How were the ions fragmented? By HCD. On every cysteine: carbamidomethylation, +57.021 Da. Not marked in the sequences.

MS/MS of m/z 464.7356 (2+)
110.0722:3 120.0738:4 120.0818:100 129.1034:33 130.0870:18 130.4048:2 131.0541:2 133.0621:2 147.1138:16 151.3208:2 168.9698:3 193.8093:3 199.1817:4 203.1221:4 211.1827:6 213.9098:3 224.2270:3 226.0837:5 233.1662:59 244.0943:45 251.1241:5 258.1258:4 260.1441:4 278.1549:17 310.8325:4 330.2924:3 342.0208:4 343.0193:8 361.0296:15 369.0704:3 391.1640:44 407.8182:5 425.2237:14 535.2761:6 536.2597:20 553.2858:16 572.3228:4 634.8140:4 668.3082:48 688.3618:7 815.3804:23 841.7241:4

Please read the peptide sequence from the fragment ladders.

The precursor ion (m/z 464.7356, charge 2+) has a neutral mass of 927.457 Da.

y series from the C-terminal end, starting value H2O + H+ (19.018):
y1 147.1138: +128.0960 = K
y2 278.1549: +131.0411 = M
y3 425.2237: +147.0688 = F
y4 553.2858: +128.0621 = Q
y5 668.3082: +115.0224 = D
y6 815.3804: +147.0722 = F
Last y -> MH+ (whole peptide): 113.08 = L/I

The matched sequence, LFDQFMK, has a theoretical mass of 927.452 Da. Telling L from I takes more than these masses.

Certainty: 0.99
Fragment matches: [(120.0818, "immonium F"), (129.1034, "y1-H2O"), (130.0870, "y1-NH3"), (147.1138, "y1"), (233.1662, "a2"), (244.0943, "int. DQ"), (260.1441, "y2-H2O"), (278.1549, "y2"), (391.1640, "int. FDQ"), (425.2237, "y3"), (535.2761, "y4-H2O"), (536.2597, "y4-NH3"), (553.2858, "y4"), (668.3082, "y5"), (815.3804, "y6")]